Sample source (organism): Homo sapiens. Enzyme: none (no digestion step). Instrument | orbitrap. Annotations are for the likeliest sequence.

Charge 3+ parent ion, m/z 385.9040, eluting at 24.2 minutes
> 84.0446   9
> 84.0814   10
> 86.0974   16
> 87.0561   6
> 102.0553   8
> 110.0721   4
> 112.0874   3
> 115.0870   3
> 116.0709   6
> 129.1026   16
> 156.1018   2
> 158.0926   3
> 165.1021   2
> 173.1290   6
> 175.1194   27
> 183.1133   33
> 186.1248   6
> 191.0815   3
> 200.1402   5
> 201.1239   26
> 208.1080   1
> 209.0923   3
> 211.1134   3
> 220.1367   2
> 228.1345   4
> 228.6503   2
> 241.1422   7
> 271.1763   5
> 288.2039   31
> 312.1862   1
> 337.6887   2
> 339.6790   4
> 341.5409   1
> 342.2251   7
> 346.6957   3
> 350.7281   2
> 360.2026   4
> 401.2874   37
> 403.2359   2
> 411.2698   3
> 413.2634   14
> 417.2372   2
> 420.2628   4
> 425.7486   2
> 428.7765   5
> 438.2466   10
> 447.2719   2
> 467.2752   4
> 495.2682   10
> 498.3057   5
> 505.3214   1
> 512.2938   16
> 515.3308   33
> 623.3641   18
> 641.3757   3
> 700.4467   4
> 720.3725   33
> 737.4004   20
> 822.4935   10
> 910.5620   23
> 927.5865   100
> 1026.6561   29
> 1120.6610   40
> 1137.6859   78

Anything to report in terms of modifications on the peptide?
No, nothing to report.

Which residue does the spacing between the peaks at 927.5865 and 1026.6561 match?
Peak-to-peak difference 99.0696; matches valine (V), residue mass 99.0684.

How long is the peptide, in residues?
Residues: 10.

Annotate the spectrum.
mz,ion
927.5865,y8
401.2874,y3
515.3308,y4
288.2039,y2
1026.6561,y9
175.1194,y1
201.1239,a2
910.5620,y8-NH3
737.4004,b7-H2O
623.3641,b6-H2O
86.0974,imm L/I
413.2634,int. ARGK
495.2682,b5-H2O
438.2466,b4-H2O
84.0814,imm K-NH3
84.0446,imm E-H2O
102.0553,a1
342.2251,int. RGK
186.1248,int. GK
87.0561,imm N
200.1402,int. NI-CO
271.1763,y2-NH3
498.3057,y4-NH3
428.7765,y7++
228.1345,int. NI
700.4467,y6
420.2628,y7-NH3++
158.0926,y1-NH3
112.0874,imm R-NH3
641.3757,b6
425.7486,b8-H2O++
350.7281,y6++
505.3214,y9-NH3++
312.1862,b6-H2O++

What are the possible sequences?
* EVARGKNILR | firm

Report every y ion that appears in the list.
y1, y2, y3, y4, y6, y7, y8 and y9.

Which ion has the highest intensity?
Ion y8 is the peak at m/z 927.5865: the last 8 residues (ARGKNILR), charge 1+.